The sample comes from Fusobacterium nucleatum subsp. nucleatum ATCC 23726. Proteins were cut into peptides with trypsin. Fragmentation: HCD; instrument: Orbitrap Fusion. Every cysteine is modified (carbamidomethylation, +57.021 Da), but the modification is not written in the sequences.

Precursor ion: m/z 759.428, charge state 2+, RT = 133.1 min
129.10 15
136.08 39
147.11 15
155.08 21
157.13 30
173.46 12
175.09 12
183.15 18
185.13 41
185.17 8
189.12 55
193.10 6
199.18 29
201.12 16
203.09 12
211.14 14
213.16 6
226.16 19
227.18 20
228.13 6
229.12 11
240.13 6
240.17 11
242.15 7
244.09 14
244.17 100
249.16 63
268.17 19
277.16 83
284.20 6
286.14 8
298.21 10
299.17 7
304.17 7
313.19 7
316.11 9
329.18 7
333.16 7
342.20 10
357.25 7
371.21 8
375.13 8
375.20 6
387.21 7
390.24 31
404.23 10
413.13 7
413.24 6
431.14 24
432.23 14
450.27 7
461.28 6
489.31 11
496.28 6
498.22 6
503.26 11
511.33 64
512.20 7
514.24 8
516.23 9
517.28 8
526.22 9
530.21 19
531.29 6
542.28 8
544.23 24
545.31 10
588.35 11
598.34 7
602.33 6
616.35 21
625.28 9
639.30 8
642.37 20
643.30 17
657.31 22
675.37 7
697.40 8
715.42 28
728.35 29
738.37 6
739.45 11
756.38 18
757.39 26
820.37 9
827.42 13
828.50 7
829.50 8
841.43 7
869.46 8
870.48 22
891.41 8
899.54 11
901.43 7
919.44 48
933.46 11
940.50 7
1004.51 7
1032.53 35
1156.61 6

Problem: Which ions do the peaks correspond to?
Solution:
y2: 189.12
b2: 277.16
b3: 390.24
b4: 489.31
b6: 675.37
b8: 919.44
b9: 1032.53
y3-H2O: 284.20
b8-H2O: 901.43
a2: 249.16
int(VN(+0.98)A): 286.14
int(ILA): 298.21
int(N(+0.98)AE): 316.11
int(DIL): 342.20
int(DILA): 413.24
int(N(+0.98)AED): 431.14
imm. Y: 136.08

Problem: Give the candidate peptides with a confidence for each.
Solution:
- YLIVN(+0.98)AEDILAIIG 0.95

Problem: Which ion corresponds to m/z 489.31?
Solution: At m/z 489.31 the ion is b4, which denotes the first 4 residues (YLIV), charge 1+.

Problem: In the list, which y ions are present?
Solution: y2.

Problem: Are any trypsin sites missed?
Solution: No missed sites.

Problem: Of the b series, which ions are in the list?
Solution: b2, b3, b4, b6, b8 and b9.